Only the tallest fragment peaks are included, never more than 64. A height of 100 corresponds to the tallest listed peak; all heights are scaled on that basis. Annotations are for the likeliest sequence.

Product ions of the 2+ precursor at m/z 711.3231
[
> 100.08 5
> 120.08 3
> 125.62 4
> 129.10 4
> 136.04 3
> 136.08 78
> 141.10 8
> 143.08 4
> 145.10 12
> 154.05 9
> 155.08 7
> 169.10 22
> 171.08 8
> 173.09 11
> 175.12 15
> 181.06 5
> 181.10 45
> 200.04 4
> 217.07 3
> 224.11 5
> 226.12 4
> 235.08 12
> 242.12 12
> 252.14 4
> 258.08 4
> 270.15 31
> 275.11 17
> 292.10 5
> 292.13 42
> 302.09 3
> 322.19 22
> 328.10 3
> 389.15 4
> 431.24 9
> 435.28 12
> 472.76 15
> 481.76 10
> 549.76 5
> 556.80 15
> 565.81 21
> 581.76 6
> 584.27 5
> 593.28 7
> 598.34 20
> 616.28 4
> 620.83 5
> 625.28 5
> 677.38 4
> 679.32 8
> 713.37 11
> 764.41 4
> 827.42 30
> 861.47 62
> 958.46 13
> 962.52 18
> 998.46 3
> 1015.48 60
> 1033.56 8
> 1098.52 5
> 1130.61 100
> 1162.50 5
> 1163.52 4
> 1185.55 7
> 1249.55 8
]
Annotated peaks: 175.12 y1+ +R; 322.19 y2+ +F; 435.28 y3+ +I; 598.34 y4+ +Y; 713.37 y5+ +D; 827.42 y6+ +N; 958.46 y7+ +M; 1015.48 y8+ +G; 581.76 y9++ +M[Oxidation]; 1249.55 y10+ +S; 625.28 y10++; 173.09 b2+ +AT; 998.46 y8-NH3+; 1098.52 y9-CH4SO+; 549.76 y9-CH4SO++; 1185.55 y10-CH4SO+; 593.28 y10-CH4SO++; 616.28 y10-H2O++; 155.08 b2-H2O+; 242.12 b3-H2O+; 389.15 b4-H2O+; 145.10 a2+; 679.32 prec-CH4SO++; 292.10 SM[Oxidation]G internal; 120.08 F immonium; 136.08 Y immonium
Peptide call: ATSM[Oxidation]GMNDYIFR
Confidence: 99%
PTMs: oxidation on M4; Formula: C60H92N16O20S2; Share of listed intensity explained: 41%; Protein's organism: Carnobacterium divergens; Precursor neutral mass: 1420.632 Da
Likely also present: YQPATPSFLNAGR (2+, m/z 711.37): 292.13 b2+; 677.38 y6+; 764.41 y7+; 861.47 y8+; 962.52 y9+; 1033.56 y10+; 1130.61 y11+

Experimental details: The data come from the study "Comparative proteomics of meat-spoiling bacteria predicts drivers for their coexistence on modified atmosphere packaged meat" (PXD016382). The sample: material: bacterial cells; medium: meat simulation medium; time: exponential growth phase. Digested with trypsin. MS instrument: Q Exactive HF-X | fragmentation: HCD.